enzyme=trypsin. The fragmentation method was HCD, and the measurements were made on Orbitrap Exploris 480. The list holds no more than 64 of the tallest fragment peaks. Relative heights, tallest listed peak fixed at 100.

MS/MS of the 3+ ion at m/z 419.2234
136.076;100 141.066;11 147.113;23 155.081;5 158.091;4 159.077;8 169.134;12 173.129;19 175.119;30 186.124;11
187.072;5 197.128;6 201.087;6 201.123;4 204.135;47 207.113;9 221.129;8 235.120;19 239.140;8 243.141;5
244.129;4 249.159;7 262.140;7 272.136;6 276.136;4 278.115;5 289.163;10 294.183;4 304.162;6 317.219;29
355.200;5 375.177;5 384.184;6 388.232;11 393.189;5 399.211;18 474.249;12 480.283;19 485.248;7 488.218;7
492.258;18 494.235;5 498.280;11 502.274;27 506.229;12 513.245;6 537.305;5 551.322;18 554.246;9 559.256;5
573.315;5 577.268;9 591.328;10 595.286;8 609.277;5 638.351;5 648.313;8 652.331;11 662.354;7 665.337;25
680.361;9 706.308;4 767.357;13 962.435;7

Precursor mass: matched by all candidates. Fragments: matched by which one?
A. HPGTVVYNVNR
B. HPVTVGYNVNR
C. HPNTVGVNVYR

Answer: A, HPGTVVYNVNR. Totals of matched b and y ions: 9 for A, 7 for B and 2 for C.

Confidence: 99%
Peaks accounted for:
136.08  imm Y
175.12  y(1)
502.27  y(4)
665.34  y(5)
235.12  b(2)
492.26  b(5)
474.25  b(5)-H2O
388.23  y(3)
591.33  b(6)
289.16  y(2)
648.31  y(5)-NH3
485.25  y(4)-NH3
272.14  y(2)-NH3
375.18  b(4)-H2O
573.32  b(6)-H2O
355.20  int PGTV
393.19  b(4)
158.09  y(1)-NH3